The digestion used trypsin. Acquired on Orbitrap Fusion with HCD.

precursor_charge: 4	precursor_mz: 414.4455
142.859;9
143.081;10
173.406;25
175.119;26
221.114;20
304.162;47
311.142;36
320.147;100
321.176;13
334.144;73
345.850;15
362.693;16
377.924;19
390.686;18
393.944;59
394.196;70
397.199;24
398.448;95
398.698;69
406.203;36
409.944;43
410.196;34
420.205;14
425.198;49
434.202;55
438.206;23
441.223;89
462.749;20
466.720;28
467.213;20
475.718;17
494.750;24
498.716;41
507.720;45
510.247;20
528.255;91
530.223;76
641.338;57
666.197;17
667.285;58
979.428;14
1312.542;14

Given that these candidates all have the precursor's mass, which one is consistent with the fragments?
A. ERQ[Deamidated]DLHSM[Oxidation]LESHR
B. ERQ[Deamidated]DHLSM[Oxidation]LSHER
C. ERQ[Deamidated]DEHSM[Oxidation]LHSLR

B; ERQ[Deamidated]DHLSM[Oxidation]LSHER.

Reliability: fairly high
Interpreted peaks: 398.45 precursor-CH4SO++++; 528.26 y4; 441.22 y3; 530.22 b4; 334.14 b5++; 398.70 precursor-CH4SO++++ isotope; 667.29 b5; 641.34 y5; 434.20 b7++; 425.20 b7-H2O++; 304.16 y2; 507.72 b8++; 409.94 precursor-H2O++++; 498.72 b8-H2O++; 410.20 precursor-NH3++++; 175.12 y1; 494.75 y8++; 438.21 y7++; 221.11 y3++; 462.75 y8-CH4SO++; 510.25 y4-H2O; 390.69 b6++; 321.18 y5++